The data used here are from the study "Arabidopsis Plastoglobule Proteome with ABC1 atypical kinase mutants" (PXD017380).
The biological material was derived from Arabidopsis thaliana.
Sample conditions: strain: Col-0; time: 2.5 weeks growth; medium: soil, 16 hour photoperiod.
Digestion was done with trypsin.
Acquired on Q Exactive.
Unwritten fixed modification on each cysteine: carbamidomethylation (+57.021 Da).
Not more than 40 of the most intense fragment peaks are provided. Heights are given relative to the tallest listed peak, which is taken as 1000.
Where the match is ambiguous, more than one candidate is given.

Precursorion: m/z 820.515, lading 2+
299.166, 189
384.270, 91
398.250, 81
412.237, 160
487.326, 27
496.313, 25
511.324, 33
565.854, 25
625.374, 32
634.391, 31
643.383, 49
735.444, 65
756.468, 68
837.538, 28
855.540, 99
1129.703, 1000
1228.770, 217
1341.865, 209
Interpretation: AAGVIVPLALTFLVQK (fairly high, 90%)
PTMs: none; Molecular formula: C79H134N18O19; Matched intensity: 68%
Ions assigned: 487.326: y4, 634.391: y5, 735.444: y6, 1129.703: y10, 1228.770: y11, 1341.865: y12, 511.324: b6, 496.313: internal PLALT, 643.383: internal PLALTF